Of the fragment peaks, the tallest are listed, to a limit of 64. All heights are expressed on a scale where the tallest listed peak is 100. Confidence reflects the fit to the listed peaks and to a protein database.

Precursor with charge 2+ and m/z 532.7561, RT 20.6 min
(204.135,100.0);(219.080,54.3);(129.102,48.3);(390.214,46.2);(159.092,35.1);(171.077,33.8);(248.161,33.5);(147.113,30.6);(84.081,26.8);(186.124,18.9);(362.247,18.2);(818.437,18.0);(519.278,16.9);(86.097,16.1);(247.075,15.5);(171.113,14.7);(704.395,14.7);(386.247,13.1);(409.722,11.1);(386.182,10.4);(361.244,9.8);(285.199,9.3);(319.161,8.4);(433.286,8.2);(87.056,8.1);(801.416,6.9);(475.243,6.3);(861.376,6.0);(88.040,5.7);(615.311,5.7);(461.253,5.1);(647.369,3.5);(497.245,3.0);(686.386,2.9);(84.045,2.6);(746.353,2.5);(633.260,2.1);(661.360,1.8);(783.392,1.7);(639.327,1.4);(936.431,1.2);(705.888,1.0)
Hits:
1. DMNGKSLDGK [99%]
Modified residues: none
Calculated mass: 1063.4968 Da
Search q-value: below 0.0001
Neutral mass: 1063.498 Da
Stretches of unproven order: S6-L7
Interpreted peaks: 147.11 = y1, 204.14 = y2, 319.16 = y3, 519.28 = y5, 647.37 = y6, 704.40 = y7, 818.44 = y8, 409.72 = y8²⁺, 475.24 = y9²⁺, 247.08 = b2, 746.35 = b7, 861.38 = b8, 129.10 = y1-H2O, 186.12 = y2-H2O, 686.39 = y7-H2O, 801.42 = y8-NH3, 88.04 = a1, 219.08 = a2, 84.08 = Imm-K-NH3, 86.10 = Imm-L/I, 87.06 = Imm-N

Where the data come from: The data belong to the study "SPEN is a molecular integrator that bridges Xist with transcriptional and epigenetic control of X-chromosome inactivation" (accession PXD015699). The specimen is from Mus musculus. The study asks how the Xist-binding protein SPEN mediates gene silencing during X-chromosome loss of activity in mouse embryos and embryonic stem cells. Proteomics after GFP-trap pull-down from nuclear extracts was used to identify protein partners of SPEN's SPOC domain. Conditions of this sample: material: nuclear extract; extract: GFP-trap immunoprecipitate. Enzyme used for proteolysis: trypsin. The instrument was Q Exactive HF-X, and the fragmentation method was HCD.